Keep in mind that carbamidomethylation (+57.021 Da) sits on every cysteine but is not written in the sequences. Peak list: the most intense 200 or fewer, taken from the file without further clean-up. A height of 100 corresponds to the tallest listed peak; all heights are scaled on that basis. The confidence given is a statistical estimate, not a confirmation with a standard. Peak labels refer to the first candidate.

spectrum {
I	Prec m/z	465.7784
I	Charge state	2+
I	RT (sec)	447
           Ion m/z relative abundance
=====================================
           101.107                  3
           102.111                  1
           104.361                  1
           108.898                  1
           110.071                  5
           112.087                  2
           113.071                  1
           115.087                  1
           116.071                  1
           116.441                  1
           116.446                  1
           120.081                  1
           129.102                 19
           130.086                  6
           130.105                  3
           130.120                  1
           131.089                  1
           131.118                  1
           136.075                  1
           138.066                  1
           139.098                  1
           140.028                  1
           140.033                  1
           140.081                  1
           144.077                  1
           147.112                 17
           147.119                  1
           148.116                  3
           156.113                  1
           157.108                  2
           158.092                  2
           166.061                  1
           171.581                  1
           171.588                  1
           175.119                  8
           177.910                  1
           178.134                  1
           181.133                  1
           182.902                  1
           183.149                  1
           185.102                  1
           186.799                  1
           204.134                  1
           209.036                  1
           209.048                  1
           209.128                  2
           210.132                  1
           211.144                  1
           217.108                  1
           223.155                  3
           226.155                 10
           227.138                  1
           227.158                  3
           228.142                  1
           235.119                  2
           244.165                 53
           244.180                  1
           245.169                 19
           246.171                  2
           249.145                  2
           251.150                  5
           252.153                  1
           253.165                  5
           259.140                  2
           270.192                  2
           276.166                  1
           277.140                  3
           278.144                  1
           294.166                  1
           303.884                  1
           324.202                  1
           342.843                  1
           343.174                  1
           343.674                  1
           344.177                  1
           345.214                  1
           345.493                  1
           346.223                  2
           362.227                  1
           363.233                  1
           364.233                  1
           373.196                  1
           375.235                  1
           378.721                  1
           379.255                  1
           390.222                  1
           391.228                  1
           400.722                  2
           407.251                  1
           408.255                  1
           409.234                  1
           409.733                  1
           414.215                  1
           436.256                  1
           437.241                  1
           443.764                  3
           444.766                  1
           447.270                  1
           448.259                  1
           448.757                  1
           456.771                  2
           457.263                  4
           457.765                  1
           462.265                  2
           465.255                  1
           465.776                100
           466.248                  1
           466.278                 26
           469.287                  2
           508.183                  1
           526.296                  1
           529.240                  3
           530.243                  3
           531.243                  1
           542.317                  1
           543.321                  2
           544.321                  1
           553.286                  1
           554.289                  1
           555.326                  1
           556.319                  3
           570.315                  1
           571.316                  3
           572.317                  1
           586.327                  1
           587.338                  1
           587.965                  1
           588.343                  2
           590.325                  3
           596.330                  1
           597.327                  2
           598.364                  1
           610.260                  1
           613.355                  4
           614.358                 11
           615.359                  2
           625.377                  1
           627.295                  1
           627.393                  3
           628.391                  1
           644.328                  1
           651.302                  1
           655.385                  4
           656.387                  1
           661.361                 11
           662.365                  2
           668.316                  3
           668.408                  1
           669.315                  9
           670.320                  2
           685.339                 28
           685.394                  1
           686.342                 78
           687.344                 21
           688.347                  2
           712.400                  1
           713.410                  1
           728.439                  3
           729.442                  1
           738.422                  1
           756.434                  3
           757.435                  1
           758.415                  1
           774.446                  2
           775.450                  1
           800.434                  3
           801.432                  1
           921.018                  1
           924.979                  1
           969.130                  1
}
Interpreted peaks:
  175.119 y1
  276.166 y2
  375.235 y3
  462.265 y4
  590.325 y5
  661.361 y6
  409.234 y7(2+)
  270.192 b2
  469.287 b4
  556.319 b5
  655.385 b6
  756.434 b7
  378.721 b7(2+)
  157.108 y1-18
  158.092 y1-17
  259.140 y2-17
  644.328 y6-17
  800.434 y7-17
  400.722 y7-17(2+)
  253.165 b2-17
  324.202 b3-17
  738.422 b7-18
  627.393 a6
  728.439 a7
  456.771 prec-18(2+)
  457.263 prec-17(2+)
  465.776 prec(2+)
  112.087 immonium R-17
  409.733 y7(2+) iso1
  457.765 prec-17(2+) iso1
  466.278 prec(2+) iso1
  628.391 a6 iso1
  656.387 b6 iso1
  662.365 y6 iso1
  729.442 a7 iso1
  757.435 b7 iso1
  801.432 y7-17 iso1
Top candidate: LRAQSVTR
P(correct): 99%
Also possible: n/a
Mods: none | Formula: C38H71N15O12 | Explained intensity: 35% | Cleavages seen: 7 of 7 | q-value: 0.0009 | Source protein: GTPase IMAP family member 5 (GIMAP5, Q96F15) | Position in protein: 57-64 | Protein's organism: Homo sapiens | Precursor neutral mass: 929.542 Da

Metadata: This sample is of Homo sapiens origin. Recorded for this sample: material: right atrium biopsy; clinical group: mitral valve regurgitation; fraction: 11. Digestion: trypsin. Peptides were fragmented with HCD and the spectra were recorded on Q Exactive.